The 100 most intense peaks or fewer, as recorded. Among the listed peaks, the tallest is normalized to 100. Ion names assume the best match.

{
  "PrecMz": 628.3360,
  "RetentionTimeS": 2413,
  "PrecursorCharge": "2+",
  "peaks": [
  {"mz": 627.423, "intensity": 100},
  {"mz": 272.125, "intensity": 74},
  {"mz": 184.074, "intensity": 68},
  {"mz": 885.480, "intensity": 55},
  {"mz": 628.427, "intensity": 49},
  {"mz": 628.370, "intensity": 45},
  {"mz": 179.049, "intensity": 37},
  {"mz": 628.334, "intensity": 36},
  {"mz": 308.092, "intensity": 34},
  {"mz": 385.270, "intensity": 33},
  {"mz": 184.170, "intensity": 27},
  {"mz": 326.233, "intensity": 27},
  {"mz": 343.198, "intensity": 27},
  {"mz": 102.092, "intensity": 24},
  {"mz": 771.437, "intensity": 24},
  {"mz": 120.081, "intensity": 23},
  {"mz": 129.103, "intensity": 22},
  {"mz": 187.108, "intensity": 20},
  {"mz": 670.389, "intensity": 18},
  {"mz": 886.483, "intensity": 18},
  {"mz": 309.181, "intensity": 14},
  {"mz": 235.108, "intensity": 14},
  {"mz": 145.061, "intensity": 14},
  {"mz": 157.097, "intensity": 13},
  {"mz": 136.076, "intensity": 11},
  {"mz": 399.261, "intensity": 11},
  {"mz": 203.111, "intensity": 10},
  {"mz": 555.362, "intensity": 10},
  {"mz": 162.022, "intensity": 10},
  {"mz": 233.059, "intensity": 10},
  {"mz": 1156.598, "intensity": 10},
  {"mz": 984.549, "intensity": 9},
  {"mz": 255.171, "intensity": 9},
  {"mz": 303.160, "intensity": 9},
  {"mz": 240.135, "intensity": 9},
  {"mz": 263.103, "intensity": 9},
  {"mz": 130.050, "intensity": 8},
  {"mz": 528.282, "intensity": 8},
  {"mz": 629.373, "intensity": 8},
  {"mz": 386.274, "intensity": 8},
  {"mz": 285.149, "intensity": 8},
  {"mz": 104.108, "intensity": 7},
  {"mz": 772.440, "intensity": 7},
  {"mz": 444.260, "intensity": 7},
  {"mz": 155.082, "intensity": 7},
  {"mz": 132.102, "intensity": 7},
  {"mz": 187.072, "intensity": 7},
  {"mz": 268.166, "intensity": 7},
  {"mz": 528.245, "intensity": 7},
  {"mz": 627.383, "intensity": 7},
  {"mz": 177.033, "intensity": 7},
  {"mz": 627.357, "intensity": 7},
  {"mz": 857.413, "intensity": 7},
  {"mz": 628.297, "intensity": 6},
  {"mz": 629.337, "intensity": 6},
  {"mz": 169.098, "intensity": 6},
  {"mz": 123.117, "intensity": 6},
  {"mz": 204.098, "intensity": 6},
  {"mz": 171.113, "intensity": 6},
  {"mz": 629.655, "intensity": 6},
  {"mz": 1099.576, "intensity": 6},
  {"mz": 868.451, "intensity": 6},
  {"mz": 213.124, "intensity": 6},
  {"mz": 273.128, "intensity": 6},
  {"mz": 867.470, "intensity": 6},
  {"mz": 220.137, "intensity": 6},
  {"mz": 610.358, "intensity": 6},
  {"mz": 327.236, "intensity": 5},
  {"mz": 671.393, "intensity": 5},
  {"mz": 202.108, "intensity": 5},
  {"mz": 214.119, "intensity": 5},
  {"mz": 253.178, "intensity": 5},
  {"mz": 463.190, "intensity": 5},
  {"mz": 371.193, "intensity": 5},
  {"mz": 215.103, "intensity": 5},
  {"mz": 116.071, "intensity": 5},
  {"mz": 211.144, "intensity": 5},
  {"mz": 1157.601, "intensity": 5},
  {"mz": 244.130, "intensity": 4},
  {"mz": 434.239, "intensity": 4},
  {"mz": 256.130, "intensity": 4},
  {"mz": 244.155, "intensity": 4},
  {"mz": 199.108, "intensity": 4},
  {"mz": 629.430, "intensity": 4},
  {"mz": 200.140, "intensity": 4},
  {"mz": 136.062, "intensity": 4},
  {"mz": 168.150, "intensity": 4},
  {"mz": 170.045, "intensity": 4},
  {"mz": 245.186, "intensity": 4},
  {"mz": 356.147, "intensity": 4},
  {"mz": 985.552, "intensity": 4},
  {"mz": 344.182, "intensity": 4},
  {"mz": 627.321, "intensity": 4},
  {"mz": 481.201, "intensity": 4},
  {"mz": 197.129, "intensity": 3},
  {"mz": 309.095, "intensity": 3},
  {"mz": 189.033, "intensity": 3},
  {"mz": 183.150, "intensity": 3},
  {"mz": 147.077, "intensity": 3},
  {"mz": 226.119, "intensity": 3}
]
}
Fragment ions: 272.13 is b3; 885.48 is y8; 628.33 is parent^2; 343.20 is a4; 771.44 is y7; 129.10 is a2; 670.39 is y6; 886.48 is y8 isotope; 157.10 is b2; 399.26 is y4; 555.36 is y5; 1156.60 is y11; 984.55 is y9; 772.44 is y7 isotope; 132.10 is y1; 268.17 is internal PGL; 857.41 is b8; 1099.58 is y10; 868.45 is y8-17; 273.13 is b3 isotope; 867.47 is y8-18; 671.39 is y6 isotope; 371.19 is b4; 1157.60 is y11 isotope; 244.13 is a3; 434.24 is y8-18^2; 245.19 is y2; 985.55 is y9 isotope
ID: VGDVNTDRPGLL, probability 0.99
Modified residues: none | Formula: C53H90N16O19 | Calculated mass: 1254.6568 Da | Precursor mass error: +0.5 ppm | Explained intensity: 32% | From protein: Acyl-CoA-binding protein (Dbi, P31786) | Protein positions: 37-48 | Species: Mus musculus | Order not fixed by the main ion series: P9-G10

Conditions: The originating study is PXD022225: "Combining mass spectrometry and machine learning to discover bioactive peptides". Source species: Mus musculus. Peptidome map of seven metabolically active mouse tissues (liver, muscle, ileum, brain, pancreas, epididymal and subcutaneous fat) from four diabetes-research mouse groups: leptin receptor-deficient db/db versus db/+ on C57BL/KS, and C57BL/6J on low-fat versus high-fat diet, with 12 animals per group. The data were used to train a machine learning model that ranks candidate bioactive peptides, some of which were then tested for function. Heat-stabilized tissue extracted with 0.5% acetic acid or 6 M urea, 10 kDa MWCO filtration, C8 StageTips, no reduction/alkylation; nano-LC C18 160 min gradient on Q Exactive/QE HF, top6 HCD DDA. Proteolytic digestion was not part of the sample preparation. MS2 fragmentation method: HCD.